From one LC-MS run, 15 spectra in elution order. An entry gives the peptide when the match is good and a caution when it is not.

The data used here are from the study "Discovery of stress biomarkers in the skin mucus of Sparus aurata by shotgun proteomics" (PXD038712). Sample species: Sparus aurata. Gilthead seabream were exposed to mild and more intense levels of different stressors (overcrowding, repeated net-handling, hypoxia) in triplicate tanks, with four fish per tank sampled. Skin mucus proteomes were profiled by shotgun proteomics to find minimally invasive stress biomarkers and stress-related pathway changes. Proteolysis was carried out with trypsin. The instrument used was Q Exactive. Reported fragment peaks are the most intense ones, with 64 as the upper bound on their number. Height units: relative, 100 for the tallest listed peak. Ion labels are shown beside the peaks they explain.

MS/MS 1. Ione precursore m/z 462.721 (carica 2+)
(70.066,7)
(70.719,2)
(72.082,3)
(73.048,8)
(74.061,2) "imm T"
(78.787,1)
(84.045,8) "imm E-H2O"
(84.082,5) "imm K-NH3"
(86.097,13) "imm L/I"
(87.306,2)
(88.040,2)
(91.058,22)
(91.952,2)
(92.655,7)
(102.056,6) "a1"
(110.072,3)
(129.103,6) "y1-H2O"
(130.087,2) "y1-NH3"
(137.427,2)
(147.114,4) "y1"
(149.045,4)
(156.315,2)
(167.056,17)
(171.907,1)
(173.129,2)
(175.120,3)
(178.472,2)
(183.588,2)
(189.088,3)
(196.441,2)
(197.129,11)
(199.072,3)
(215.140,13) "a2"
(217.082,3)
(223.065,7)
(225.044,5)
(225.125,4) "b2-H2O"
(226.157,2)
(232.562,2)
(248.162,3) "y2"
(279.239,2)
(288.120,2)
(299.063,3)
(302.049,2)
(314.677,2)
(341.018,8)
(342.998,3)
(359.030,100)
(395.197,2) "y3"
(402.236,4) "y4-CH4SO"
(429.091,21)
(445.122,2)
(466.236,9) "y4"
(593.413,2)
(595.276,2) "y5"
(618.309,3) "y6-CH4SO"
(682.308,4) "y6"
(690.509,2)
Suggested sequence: ELSEAM[Oxidation]TK
Estimated probability: 0.99
Alternatives: n/a
Stretches of unproven order: E1-L2

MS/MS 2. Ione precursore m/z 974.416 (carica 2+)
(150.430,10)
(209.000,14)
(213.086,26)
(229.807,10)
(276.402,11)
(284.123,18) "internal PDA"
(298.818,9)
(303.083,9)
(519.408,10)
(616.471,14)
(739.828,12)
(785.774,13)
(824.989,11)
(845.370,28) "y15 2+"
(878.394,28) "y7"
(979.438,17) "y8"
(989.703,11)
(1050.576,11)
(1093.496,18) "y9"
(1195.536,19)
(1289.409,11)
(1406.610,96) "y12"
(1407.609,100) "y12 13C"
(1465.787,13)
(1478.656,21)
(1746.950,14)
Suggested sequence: GSNPDAPDTNTGNC[Carbamidomethyl]LMQR
Estimated probability: 0.90
Alternatives: n/a
Organism: Sparus aurata | Stretches of unproven order: G1-N3, P4-A6, P7-T9, G12-R18

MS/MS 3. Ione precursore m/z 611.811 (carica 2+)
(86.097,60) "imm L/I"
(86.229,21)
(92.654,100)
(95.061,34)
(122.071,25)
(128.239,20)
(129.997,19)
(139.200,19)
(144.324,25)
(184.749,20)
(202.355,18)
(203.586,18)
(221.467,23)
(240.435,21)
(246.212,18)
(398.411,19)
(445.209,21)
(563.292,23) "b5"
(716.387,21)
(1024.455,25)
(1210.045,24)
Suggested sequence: TFLSNPMEVGK
Estimated probability: 0.60
Alternatives: n/a

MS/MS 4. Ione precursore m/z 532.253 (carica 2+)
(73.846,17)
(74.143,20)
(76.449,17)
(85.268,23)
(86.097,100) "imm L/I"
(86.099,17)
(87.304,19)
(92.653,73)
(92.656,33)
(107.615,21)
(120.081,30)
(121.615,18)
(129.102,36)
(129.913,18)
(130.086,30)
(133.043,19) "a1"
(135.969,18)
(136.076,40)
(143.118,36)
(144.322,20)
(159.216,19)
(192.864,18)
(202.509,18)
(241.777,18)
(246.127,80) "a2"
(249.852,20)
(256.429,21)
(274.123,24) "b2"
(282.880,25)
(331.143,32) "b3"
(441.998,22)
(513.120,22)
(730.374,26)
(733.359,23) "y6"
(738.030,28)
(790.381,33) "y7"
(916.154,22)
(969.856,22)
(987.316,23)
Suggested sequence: C[Carbamidomethyl]LGVGESWR
Estimated probability: 0.90
Alternatives: n/a
Organism: Sparus aurata | Stretches of unproven order: C1-L2, V4-R9

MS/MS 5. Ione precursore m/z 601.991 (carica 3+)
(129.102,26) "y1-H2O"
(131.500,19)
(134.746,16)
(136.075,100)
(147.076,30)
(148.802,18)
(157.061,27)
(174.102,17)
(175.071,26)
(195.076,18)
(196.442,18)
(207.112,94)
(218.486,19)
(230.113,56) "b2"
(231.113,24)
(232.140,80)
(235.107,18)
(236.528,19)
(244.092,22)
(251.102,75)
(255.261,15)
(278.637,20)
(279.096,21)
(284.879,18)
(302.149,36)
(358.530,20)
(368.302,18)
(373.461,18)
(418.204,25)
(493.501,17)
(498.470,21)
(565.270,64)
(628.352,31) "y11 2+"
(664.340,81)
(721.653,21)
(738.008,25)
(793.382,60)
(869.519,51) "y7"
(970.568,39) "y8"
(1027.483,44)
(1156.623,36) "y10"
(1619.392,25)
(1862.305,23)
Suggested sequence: TQFTAVADTPENLRLK
Estimated probability: 0.90
Alternatives: n/a
Organism: Sparus aurata | Stretches of unproven order: T1-Q2, F3-A5, A7-D8, P10-K16

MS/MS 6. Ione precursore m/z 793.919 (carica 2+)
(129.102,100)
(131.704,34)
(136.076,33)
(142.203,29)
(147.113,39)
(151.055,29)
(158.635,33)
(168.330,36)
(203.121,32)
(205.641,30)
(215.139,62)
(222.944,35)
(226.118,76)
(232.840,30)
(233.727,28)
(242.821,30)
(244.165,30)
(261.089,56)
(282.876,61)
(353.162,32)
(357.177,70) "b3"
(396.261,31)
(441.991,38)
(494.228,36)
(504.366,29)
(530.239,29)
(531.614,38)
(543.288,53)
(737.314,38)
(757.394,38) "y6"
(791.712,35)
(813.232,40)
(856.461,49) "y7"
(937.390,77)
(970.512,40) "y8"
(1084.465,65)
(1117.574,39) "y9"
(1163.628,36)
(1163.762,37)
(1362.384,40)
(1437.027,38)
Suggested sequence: IQDIFNVTPQQQR
Estimated probability: 0.90
Alternatives: n/a
Organism: Sparus aurata | Stretches of unproven order: I1-D3, T8-R13
Likely co-fragmented peptide: ELMEFAENESMEK, 2+, precursor 793.84. Ions: y1 147.113, y4 494.228, y6 737.314, y8 937.390, y9 1084.465

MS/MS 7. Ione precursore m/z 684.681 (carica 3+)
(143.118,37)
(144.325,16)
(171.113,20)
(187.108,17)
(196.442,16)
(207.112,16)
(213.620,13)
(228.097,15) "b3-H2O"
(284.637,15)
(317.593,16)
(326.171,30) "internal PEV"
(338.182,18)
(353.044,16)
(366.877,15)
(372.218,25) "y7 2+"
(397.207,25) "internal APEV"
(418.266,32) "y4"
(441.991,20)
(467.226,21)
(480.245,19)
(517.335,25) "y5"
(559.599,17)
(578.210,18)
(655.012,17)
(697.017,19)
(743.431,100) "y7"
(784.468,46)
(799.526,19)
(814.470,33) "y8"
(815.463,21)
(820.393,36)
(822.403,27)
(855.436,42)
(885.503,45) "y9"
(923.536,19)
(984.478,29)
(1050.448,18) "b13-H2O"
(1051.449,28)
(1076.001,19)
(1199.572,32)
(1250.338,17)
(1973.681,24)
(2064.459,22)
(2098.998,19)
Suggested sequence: ASSSSGGGVSFGSVAAPEVATVK
Estimated probability: 0.60
Alternatives: n/a
Likely co-fragmented peptide: GISQEQLFEYR, 2+, precursor 685.34. Ions: b2 171.113, y2 338.182, y3 467.226, y6 855.436, y7 984.478, y9 1199.572

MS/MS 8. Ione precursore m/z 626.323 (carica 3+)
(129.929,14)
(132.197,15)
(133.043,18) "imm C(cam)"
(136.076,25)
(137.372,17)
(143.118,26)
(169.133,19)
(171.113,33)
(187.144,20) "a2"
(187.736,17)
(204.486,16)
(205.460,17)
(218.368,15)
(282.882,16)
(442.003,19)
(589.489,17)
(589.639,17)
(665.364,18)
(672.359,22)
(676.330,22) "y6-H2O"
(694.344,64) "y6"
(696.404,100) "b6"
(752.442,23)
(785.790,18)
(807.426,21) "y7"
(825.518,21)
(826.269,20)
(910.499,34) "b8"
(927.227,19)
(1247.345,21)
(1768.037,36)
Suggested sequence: TIRPLDVDC[Carbamidomethyl]IETSVMK
Estimated probability: 0.90
Alternatives: n/a
Organism: Sparus aurata | Stretches of unproven order: T1-D6, V7-D8, E11-K16

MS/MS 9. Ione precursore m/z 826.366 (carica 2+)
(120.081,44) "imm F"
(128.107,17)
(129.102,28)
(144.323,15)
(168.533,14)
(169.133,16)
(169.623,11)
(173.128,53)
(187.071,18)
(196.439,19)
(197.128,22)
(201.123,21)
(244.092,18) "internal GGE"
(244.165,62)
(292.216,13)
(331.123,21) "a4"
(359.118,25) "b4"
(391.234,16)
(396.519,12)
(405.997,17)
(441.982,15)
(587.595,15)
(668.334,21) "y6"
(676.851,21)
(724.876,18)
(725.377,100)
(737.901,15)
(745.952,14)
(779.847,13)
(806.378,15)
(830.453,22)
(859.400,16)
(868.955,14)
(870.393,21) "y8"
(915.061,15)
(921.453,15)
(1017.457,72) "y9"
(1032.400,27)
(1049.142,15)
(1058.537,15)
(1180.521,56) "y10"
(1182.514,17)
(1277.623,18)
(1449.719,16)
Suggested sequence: DGGELYFSDVYSSGR
Estimated probability: 0.90
Alternatives: n/a
Organism: Sparus aurata | Stretches of unproven order: D1-E4, S8-D9, V10-R15

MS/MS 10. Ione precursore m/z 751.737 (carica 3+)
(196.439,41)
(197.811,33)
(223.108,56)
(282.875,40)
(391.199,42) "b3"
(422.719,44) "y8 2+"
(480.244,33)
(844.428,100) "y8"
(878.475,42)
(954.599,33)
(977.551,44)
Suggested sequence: NYLLQHVTIVDLPGTGDRNK
Estimated probability: 0.60
Alternatives: n/a

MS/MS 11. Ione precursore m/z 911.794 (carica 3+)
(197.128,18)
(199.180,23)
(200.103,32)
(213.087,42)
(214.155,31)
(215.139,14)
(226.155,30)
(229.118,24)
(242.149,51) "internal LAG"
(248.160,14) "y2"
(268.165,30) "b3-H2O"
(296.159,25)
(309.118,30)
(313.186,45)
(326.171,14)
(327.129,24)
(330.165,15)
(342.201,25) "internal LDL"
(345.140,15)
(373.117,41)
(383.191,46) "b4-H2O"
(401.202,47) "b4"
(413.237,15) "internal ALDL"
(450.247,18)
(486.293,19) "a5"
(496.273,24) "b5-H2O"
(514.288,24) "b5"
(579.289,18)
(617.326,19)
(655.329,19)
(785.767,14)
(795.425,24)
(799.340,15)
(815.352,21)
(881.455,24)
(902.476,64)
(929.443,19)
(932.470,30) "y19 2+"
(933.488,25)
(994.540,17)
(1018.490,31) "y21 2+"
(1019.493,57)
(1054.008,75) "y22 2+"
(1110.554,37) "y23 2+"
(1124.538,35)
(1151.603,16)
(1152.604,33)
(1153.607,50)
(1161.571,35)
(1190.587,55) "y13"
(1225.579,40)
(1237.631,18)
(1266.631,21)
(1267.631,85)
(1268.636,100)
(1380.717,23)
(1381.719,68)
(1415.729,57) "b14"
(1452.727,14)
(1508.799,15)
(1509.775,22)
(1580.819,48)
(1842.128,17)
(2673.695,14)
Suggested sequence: TALDLLAGDFETAPKPAAAATSC[Carbamidomethyl]AAATK
Estimated probability: 0.85
Alternatives: n/a
Organism: Sparus aurata | Stretches of unproven order: T1-D4, G8-D9, F10-P14, P16-A26, T27-K28

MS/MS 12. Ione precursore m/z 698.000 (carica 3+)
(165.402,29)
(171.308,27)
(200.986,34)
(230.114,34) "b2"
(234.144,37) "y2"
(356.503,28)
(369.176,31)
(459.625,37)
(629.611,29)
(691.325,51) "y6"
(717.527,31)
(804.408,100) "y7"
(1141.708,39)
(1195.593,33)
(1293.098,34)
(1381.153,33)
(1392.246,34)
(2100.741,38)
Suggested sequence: TQSELENVNC[Carbamidomethyl]ILNDVESK
Estimated probability: 0.60
Alternatives: n/a

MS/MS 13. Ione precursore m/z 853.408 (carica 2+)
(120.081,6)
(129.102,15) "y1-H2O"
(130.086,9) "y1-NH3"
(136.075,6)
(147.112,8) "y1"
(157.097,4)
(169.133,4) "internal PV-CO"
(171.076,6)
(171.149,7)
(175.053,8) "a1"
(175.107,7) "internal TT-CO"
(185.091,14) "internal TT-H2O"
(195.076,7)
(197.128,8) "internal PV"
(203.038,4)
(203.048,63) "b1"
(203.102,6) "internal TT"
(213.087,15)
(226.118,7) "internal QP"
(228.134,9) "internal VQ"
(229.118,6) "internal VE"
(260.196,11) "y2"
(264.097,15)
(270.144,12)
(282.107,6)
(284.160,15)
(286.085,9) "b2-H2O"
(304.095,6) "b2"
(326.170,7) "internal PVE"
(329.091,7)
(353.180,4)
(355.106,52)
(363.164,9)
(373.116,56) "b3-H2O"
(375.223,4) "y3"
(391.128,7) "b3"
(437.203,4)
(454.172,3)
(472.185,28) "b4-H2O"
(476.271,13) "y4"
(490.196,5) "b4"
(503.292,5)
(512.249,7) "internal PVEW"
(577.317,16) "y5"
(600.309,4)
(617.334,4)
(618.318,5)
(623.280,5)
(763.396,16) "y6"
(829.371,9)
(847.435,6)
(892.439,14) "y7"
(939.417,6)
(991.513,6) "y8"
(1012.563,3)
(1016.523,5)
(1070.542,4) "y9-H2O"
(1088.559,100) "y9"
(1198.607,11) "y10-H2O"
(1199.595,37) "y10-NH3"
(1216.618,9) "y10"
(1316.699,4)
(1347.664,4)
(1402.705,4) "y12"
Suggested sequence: [Acetyl]-C[Carbamidomethyl]TSVQPVEWTTDLK
Estimated probability: 0.99
Alternatives: n/a
Organism: Sparus aurata | Stretches of unproven order: none

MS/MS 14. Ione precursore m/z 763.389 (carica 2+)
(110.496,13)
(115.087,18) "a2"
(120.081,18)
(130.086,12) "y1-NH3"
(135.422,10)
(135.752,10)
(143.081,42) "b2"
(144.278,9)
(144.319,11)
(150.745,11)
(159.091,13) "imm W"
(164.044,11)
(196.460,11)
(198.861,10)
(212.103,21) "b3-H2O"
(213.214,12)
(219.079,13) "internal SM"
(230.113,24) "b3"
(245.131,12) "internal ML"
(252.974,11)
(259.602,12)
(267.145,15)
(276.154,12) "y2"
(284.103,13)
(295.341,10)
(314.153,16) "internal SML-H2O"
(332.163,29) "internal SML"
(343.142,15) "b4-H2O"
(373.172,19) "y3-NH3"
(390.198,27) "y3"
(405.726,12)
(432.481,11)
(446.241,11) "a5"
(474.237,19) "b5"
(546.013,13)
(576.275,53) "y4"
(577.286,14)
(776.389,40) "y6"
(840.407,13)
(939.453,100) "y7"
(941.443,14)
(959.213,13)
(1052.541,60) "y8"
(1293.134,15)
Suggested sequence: AASMLLYSLWNEK
Estimated probability: 0.99
Alternatives: n/a
Organism: Sparus aurata | Stretches of unproven order: M4-L5, S8-L9, E12-K13

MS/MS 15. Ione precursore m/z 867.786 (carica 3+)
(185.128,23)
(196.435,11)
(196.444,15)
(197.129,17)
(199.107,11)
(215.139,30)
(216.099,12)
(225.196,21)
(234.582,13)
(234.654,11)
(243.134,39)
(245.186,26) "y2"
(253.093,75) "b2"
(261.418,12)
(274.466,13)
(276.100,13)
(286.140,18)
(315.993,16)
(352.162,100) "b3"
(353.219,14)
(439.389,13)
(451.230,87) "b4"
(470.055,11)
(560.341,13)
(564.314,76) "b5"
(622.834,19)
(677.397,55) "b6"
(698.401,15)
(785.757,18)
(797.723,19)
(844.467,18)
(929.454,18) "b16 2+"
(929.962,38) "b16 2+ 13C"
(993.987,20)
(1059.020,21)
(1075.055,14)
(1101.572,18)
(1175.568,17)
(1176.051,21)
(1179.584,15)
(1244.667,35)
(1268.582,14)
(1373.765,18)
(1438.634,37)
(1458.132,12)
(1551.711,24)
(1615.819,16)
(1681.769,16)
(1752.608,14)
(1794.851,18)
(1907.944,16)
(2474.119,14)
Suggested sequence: DHVVILPENDERPSQQWAIELL
Estimated probability: 0.90
Alternatives: n/a
Organism: Sparus aurata | Stretches of unproven order: D1-H2, P7-Q16, W17-E20